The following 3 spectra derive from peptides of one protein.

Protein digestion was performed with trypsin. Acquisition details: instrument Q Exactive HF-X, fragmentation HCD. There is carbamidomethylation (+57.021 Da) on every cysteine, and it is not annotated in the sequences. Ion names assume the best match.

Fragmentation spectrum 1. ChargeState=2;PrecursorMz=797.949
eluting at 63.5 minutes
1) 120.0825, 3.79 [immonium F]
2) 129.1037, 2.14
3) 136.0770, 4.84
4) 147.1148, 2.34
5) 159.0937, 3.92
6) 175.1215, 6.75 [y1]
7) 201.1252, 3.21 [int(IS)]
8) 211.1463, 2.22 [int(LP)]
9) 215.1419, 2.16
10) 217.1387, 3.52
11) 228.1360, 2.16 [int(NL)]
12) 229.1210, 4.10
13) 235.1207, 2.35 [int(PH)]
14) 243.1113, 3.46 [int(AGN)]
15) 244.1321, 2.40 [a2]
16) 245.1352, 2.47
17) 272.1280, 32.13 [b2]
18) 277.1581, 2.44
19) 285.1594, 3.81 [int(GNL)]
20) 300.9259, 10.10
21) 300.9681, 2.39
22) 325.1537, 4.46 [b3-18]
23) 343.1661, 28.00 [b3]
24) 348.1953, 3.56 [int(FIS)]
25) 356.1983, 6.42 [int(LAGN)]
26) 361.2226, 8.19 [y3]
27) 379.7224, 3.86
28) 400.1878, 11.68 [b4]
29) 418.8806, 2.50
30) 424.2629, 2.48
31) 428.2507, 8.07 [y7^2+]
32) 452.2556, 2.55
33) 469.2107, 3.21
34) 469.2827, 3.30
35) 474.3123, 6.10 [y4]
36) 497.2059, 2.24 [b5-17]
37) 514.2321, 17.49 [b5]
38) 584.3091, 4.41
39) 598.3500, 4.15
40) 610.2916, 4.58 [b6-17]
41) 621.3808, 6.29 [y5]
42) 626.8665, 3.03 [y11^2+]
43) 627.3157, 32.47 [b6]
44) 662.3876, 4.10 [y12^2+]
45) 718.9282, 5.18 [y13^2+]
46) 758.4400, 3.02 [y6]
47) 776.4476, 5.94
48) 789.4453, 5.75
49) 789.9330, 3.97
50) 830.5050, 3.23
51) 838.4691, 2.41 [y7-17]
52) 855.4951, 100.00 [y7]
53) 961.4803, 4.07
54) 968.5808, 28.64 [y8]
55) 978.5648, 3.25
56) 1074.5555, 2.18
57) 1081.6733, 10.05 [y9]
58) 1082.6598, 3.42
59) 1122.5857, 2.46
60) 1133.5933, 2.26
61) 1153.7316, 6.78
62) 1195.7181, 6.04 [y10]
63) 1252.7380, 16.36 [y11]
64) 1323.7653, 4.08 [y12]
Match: (carb)-DLAGNLLPHFISVR
P(correct): 85%
Also possible: none found

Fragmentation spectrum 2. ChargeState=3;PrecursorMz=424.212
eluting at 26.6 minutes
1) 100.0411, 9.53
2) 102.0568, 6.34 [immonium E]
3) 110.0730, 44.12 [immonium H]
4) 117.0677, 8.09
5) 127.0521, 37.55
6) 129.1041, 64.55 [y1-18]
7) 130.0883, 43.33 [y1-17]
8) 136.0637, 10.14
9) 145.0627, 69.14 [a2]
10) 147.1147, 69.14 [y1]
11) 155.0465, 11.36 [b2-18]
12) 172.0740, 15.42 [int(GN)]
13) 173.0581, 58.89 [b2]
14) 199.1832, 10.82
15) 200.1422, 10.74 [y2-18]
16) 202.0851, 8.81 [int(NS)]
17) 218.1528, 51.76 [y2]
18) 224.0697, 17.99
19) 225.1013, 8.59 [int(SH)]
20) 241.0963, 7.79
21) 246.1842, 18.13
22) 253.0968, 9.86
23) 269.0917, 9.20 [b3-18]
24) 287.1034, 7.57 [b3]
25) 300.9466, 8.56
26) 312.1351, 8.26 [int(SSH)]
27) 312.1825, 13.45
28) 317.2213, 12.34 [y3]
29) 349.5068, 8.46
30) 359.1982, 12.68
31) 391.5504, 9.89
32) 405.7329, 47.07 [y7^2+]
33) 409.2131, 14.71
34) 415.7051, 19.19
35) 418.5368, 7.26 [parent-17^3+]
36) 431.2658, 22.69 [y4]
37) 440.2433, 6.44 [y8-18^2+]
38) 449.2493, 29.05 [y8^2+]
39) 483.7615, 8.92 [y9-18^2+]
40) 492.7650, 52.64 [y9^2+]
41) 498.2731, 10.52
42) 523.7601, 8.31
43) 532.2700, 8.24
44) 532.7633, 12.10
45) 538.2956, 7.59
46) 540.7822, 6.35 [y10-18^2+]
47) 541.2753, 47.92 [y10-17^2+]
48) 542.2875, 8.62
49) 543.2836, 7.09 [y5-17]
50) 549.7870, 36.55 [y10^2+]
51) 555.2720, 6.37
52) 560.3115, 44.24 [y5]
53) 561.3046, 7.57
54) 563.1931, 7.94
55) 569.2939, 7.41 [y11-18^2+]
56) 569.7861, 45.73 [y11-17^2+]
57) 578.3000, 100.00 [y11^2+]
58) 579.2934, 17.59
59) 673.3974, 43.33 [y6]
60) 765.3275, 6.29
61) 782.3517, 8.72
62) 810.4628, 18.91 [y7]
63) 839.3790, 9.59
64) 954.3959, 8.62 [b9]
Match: N(deam)GNSSHIENVAK
P(correct): 98%
Also possible: none found

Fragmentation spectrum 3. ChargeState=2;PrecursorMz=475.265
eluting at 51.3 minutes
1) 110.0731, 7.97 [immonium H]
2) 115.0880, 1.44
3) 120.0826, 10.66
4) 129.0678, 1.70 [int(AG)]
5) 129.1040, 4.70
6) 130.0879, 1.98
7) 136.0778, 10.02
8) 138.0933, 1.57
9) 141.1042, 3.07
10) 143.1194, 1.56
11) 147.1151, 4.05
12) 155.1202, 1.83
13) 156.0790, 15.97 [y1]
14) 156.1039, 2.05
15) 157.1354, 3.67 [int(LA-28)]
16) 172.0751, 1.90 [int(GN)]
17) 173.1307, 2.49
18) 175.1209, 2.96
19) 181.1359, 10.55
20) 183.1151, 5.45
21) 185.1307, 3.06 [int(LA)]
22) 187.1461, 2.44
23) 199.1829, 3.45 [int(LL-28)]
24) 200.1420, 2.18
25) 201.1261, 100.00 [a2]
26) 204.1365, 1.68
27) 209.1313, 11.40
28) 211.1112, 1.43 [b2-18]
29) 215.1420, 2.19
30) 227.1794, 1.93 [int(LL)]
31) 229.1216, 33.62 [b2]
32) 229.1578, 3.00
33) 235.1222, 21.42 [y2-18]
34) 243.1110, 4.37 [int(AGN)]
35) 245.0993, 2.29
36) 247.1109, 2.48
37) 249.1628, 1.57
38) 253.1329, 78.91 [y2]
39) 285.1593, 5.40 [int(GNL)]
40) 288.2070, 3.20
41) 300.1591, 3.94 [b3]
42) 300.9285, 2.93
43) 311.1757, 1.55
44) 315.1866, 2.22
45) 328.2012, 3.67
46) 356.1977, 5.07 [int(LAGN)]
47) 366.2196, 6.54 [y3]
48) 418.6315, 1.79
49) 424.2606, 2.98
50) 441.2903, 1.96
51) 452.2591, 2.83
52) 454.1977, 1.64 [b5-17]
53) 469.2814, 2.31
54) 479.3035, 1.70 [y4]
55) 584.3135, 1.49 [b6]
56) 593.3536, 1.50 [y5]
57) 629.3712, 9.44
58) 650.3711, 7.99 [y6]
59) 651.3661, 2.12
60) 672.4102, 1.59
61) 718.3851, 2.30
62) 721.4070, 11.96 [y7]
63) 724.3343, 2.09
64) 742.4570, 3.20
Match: DLAGNLLPH
P(correct): 99%
Also possible: none found

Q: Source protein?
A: Glycine--tRNA ligase beta subunit (glyS, A0AAW8RCC2, Carnobacterium divergens).

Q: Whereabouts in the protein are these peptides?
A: DLAGNLLPH (288-296), DLAGNLLPHFISVR (288-301), NGNSSHIENVAK (302-313).

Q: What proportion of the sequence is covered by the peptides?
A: 26 of 694 residues, which is 4%.